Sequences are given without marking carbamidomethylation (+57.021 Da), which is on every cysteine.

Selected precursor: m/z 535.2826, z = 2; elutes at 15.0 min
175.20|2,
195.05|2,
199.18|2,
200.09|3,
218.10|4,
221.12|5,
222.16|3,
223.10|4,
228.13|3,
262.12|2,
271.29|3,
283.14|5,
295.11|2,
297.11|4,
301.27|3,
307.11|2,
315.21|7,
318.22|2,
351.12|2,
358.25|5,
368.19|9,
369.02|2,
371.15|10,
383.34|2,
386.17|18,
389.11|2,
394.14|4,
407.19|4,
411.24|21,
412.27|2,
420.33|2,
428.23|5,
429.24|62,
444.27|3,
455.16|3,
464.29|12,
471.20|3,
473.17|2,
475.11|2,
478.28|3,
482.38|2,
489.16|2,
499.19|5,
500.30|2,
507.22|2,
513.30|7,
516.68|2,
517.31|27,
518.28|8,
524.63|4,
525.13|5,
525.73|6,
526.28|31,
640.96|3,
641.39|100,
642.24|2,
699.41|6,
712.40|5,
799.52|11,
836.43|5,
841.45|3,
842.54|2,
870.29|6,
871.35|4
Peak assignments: [(641.39, "y6"), (712.40, "y7"), (799.52, "y8"), (464.29, "y9^2"), (271.29, "b3"), (358.25, "b4"), (429.24, "b5"), (836.43, "b9"), (315.21, "y3-18"), (411.24, "b5-18"), (642.24, "y6 iso1")]
Peptide candidates:
1) AAQSAPPNVSK - 99%
Chemical formula: C45H76N14O16
Precursor mass error: -5.3 ppm
Explained intensity: 48%
Cleavages seen: 5 of 10
Taxon: Prymnesium parvum
Precursor neutral mass: 1068.551 Da
Stretches of unproven order: P6-V9, S10-K11

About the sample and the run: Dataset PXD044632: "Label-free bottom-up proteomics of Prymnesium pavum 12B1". Sample source (organism): Prymnesium parvum. Conditions of this sample: strain: 12B1; material: lyophilized cell pellet; extract: tryptic peptides (urea/SDS lysate). Protease: trypsin. Instrument and fragmentation method: Orbitrap Fusion, CID. Fragment masses are of low resolution, good to about 0.5 m/z.